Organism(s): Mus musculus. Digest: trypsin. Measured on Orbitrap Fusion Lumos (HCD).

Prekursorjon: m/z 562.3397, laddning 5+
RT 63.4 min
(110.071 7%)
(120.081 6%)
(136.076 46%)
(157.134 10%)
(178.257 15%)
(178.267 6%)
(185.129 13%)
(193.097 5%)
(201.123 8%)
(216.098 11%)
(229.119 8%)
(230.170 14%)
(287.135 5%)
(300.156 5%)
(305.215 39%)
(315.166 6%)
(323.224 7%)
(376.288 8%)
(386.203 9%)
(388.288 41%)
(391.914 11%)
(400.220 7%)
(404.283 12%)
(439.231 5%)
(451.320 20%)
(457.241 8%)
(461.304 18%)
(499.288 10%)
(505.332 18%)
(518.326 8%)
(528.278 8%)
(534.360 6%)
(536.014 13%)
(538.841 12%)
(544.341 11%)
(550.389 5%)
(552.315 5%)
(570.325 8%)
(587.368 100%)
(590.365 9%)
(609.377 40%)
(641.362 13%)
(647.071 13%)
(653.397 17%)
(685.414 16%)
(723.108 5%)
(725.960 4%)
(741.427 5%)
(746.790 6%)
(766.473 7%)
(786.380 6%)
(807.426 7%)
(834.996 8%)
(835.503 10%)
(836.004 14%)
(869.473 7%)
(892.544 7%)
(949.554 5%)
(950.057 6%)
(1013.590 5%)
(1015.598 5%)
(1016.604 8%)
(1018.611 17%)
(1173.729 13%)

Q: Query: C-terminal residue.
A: Lysine, symbol K.

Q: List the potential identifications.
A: IASQVAALDLGYK[+304.2071]PGVEAIRK[+304.2071] - near certain

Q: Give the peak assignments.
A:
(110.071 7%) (unknown)
(120.081 6%) (unknown)
(136.076 46%) (Imm-Y)
(157.134 10%) (a2)
(178.257 15%) (unknown)
(178.267 6%) (unknown)
(185.129 13%) (b2)
(193.097 5%) (unknown)
(201.123 8%) (LD-CO internal)
(216.098 11%) (SQ internal)
(229.119 8%) (LD internal)
(230.170 14%) (unknown)
(287.135 5%) (ASQ internal)
(300.156 5%) (ALD internal)
(305.215 39%) (intact tag)
(315.166 6%) (SQV internal)
(323.224 7%) (unknown)
(376.288 8%) (unknown)
(386.203 9%) (ASQV internal)
(388.288 41%) (unknown)
(391.914 11%) (y8 3+)
(400.220 7%) (b4)
(404.283 12%) (unknown)
(439.231 5%) (unknown)
(451.320 20%) (y1)
(457.241 8%) (unknown)
(461.304 18%) (unknown)
(499.288 10%) (b5)
(505.332 18%) (unknown)
(518.326 8%) (unknown)
(528.278 8%) (unknown)
(534.360 6%) (unknown)
(536.014 13%) (y9 3+)
(538.841 12%) (y7 2+)
(544.341 11%) (unknown)
(550.389 5%) (unknown)
(552.315 5%) (b6-H2O)
(570.325 8%) (b6)
(587.368 100%) (y8 2+)
(590.365 9%) (y10 3+)
(609.377 40%) (y11 3+)
(641.362 13%) (b7)
(647.071 13%) (y12 3+)
(653.397 17%) (GYK[+304.2071] internal)
(685.414 16%) (y13 3+)
(723.108 5%) (y14 3+)
(725.960 4%) (unknown)
(741.427 5%) (unknown)
(746.790 6%) (y15 3+)
(766.473 7%) (LGYK[+304.2071] internal)
(786.380 6%) (unknown)
(807.426 7%) (unknown)
(834.996 8%) (unknown)
(835.503 10%) (unknown)
(836.004 14%) (unknown)
(869.473 7%) (b9)
(892.544 7%) (unknown)
(949.554 5%) (unknown)
(950.057 6%) (unknown)
(1013.590 5%) (unknown)
(1015.598 5%) (unknown)
(1016.604 8%) (unknown)
(1018.611 17%) (y13-H2O 2+)
(1173.729 13%) (y8)